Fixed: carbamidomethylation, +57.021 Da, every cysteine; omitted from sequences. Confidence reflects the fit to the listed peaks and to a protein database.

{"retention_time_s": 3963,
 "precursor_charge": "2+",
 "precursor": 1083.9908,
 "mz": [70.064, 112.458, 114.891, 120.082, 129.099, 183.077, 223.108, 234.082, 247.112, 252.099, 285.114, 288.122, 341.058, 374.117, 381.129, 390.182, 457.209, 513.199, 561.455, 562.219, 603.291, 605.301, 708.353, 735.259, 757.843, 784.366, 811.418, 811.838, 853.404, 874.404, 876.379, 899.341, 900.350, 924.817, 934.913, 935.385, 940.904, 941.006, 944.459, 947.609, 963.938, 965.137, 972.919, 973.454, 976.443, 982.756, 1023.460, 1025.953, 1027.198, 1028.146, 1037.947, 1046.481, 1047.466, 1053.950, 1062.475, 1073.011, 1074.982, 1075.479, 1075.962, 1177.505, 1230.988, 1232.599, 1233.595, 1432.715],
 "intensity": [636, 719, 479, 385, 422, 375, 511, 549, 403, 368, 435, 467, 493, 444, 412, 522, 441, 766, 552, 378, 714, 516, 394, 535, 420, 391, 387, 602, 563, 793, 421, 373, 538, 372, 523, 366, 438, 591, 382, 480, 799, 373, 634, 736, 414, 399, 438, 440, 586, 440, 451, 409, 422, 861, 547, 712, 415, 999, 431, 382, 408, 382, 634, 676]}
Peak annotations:
223.108 → y2 +FG
457.209 → y4 +AY
853.404 → y8
1232.599 → y11 +ELH
1432.715 → y13 +SI
288.122 → b3 +ESA
735.259 → b7
935.385 → b9 +SI
1177.505 → b11 +EL
1046.481 → b19 2+
973.454 → y9-NH3
708.353 → y13-NH3 2+
513.199 → b5-H2O
963.938 → b18-H2O 2+
1037.947 → b19-NH3 2+
1074.982 → precursor-H2O 2+
1075.479 → precursor-NH3 2+
70.064 → P immonium
120.082 → F immonium
Likeliest peptide: ESAQDGM[Oxidation]SIELHPGAK[Carbamyl]AYFG (uncertain, 40%)
Neutral mass: 2165.967 Da

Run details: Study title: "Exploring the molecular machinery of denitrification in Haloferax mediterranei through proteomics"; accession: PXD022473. Sample origin: Haloferax mediterranei ATCC 33500. Conditions of this sample: strain: R-4 (ATCC 33500); material: membrane fraction (detergent micelles); genotype: wild type; treatment: anaerobic with 50 mM nitrate (denitrifying); time: 6 days anaerobic incubation; medium: 20% salt water with 0.5% yeast extract; extract: Triton X-100 solubilised membrane proteins; method: reversed-phase peptide LC, positive ESI QTOF, Auto MS/MS. The proteins had been digested by trypsin. Fragmentation | CID.